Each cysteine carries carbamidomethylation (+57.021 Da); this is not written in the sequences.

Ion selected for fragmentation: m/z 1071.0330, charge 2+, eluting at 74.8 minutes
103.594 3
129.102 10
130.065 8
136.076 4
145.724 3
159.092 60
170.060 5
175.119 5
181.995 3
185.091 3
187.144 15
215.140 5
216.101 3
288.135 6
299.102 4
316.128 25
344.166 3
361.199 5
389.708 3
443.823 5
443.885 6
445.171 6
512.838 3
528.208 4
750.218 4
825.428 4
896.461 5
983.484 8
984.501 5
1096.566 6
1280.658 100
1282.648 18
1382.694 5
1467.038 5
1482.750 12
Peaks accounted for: 1280.66 is y11, 159.09 is imm. W, 316.13 is internal WE, 187.14 is a2, 1482.75 is y13, 983.48 is y8, 288.14 is internal WE-CO, 445.17 is internal WEE, 1096.57 is y9, 175.12 is y1, 215.14 is b2, 896.46 is y7, 361.20 is y2, 825.43 is y6, 136.08 is imm. Y, 344.17 is y2-NH3, 185.09 is internal PS
Ranking:
  TIWEETTPSISAYTSLWR	99%
Mods: none
Calculated mass: 2140.0477 Da
Mass error: +1.8 ppm
Intensity explained: 74%
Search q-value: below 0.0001
Stretches of unproven order: T1-I2, W3-E5, P8-S9, Y13-L16

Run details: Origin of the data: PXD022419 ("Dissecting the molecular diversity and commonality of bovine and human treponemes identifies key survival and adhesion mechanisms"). Sample conditions: material: cell pellet. Protease used: trypsin. The experiment used Q Exactive as its mass spectrometer.